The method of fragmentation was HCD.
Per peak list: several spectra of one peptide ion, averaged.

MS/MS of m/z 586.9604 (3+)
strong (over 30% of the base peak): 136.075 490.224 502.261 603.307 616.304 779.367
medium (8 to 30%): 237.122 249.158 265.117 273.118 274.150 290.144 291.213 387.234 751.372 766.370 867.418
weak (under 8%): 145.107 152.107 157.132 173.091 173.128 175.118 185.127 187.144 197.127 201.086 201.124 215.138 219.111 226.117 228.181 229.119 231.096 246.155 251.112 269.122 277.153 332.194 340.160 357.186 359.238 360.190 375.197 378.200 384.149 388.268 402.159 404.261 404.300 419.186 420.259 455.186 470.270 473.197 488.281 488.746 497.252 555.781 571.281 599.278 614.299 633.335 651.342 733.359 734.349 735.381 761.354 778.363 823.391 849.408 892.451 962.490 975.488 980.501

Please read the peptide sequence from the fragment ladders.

The precursor ion (m/z 586.9604, charge 3+) has a neutral mass of 1757.859 Da.

From the C-terminus, the y series, with water plus one proton (19.018) as its origin:
y2 290.144: +271.126 = a gap that may be D + R (this step gives no order)
y3 419.186: +129.042 = E
y4 490.224: +71.038 = A
y5 603.307: +113.083 = L/I
y6 766.370: +163.063 = Y
y7 867.418: +101.048 = T
y8 980.501: +113.083 = L/I
Delta (MH+ - last y): 778.37 = an unread stretch

b series (read from the N-terminus; start 1.007, a proton):
b1 274.150: +273.143 = E with the terminal +144.10
b2 387.234: +113.084 = L/I
b3 502.261: +115.027 = D
b4 616.304: +114.043 = N
b5 779.367: +163.063 = Y
b6 892.451: +113.084 = L/I

Result: [iTRAQ4plex]-ELDNYLTYLAE<271.126>, incomplete where a mass is shown. L stands for leucine or isoleucine, which have the same mass.

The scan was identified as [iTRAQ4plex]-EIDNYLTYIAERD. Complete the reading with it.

Gap 271.126 -> RD (271.128)
Total: 1757.859 Da calculated, 1757.859 Da from the precursor.

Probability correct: 99%
Explained peaks:
- y2 +RD, 290.144
- y3 +E, 419.186
- y4 +A, 490.224
- y5 +I, 603.307
- y6 +Y, 766.370
- y7 +T, 867.418
- y8 +L, 980.501
- b1 +[iTRAQ4plex]-E, 274.150
- b2 +I, 387.234
- b3 +D, 502.261
- b4 +N, 616.304
- b5 +Y, 779.367
- b6 +L, 892.451
- y2-NH3, 273.118
- y3-NH3, 402.159
- y4-NH3, 473.197
- y7-H2O, 849.408
- y8-H2O, 962.490
- b4-NH3, 599.278
- b5-H2O, 761.354
- b7-H2O, 975.488
- a1, 246.155
- a2, 359.238
- a5, 751.372
- int IA-CO, 157.132
- int AE-CO, 173.091
- int IA, 185.127
- int LT-CO, 187.144
- int LT-H2O, 197.127
- int AE, 201.086
- int ID-CO, 201.124
- int LT, 215.138
- int ID, 229.119
- int TY-CO, 237.122
- int YL-CO, 249.158
- int TY, 265.117
- int YL, 277.153
- int AER, 357.186
- int YLT-H2O, 360.190
- int YLT, 378.200
- int IAER, 470.270
- Y immonium, 136.075
- tag ion, 145.107